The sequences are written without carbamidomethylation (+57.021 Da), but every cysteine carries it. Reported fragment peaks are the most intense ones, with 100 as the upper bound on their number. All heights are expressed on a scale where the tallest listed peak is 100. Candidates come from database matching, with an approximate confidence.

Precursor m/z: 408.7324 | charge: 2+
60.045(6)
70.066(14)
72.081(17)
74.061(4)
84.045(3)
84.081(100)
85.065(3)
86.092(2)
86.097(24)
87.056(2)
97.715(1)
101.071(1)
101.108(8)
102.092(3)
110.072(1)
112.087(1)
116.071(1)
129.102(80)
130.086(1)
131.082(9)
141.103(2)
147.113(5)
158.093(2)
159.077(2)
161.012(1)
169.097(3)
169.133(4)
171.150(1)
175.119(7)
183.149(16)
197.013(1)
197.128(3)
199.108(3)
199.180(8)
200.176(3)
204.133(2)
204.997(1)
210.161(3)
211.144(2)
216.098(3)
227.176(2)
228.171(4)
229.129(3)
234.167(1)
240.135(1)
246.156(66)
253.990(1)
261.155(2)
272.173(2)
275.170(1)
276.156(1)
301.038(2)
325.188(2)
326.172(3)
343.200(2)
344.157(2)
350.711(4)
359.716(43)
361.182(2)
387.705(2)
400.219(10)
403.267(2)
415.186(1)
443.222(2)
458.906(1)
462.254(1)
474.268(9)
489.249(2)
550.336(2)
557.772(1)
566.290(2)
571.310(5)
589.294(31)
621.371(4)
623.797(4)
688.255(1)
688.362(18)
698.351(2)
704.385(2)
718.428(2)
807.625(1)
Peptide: KVDLDAR
Chance of being right: 99%
Chemical formula: C34H61N11O12; Error: +0.2 ppm; Bond coverage: 6 of 6; Order not fixed by the main ion series: none
Peak labels: {"72.081": "imm(V)", "84.081": "imm(K-17)", "86.097": "imm(L/I)", "101.108": "a1", "112.087": "imm(R-17)", "158.093": "y1-17", "175.119": "y1", "200.176": "a2", "210.161": "b2-18", "211.144": "b2-17", "228.171": "b2", "229.129": "y2-17", "246.156": "y2", "325.188": "b3-18", "326.172": "b3-17", "343.200": "b3", "344.157": "y3-17", "361.182": "y3", "400.219": "precursor-17^2", "415.186": "internal DLDA", "474.268": "y4", "571.310": "b5", "589.294": "y5", "688.362": "y6"}

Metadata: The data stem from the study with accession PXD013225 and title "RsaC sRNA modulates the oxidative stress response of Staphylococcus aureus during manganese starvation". The sample is from Staphylococcus aureus. Sample conditions: material: cytoplasmic proteins; method: label-free nanoLC-MS/MS. Proteins were proteolysed with trypsin.